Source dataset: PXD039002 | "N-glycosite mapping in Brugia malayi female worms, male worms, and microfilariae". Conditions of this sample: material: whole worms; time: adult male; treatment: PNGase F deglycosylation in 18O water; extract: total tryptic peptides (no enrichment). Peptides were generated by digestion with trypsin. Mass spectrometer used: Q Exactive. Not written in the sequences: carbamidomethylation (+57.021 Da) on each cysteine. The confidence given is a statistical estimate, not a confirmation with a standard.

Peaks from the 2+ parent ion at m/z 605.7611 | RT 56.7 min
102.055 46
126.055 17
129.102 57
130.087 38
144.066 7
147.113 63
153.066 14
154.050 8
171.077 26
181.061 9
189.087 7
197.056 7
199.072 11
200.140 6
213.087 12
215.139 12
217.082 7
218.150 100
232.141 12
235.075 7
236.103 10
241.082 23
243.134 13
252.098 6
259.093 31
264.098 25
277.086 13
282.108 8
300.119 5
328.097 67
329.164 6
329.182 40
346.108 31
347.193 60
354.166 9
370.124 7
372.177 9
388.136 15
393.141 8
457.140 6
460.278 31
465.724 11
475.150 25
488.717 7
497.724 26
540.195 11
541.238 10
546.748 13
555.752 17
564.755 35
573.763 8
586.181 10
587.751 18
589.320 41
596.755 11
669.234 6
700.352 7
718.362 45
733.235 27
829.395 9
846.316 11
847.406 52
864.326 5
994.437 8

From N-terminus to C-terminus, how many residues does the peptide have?
10 residues.

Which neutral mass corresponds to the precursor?
It is 1209.508 Da, since (m/z − 1.00728) × 2 gives that value.

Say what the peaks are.
147.11: y1; 218.15: y2; 347.19: y3; 460.28: y4; 589.32: y5; 718.36: y6; 847.41: y7; 994.44: y8; 497.72: y8++; 541.24: y9++; 217.08: b2; 864.33: b7; 129.10: y1-H2O; 130.09: y1-NH3; 200.14: y2-H2O; 329.18: y3-H2O; 700.35: y6-H2O; 829.40: y7-H2O; 465.72: y8-CH4SO++; 488.72: y8-H2O++; 199.07: b2-H2O; 300.12: b3-CH4SO; 346.11: b3-H2O; 475.15: b4-H2O; 733.24: b6-H2O; 846.32: b7-H2O; 102.06: a1; 189.09: a2; 573.76: precursor-CH4SO++; 596.76: precursor-H2O++; 215.14: internal EI-CO; 235.08: internal SM(ox); 241.08: internal EE-H2O; 243.13: internal EI; 259.09: internal EE; 277.09: internal M(ox)E; 354.17: internal EEI-H2O; 370.12: internal EEE-H2O; 372.18: internal EEI; 388.14: internal EEE

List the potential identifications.
ESM(ox)EEEIEAK 99%

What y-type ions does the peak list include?
y1, y2, y3, y4, y5, y6, y7, y8 and y9.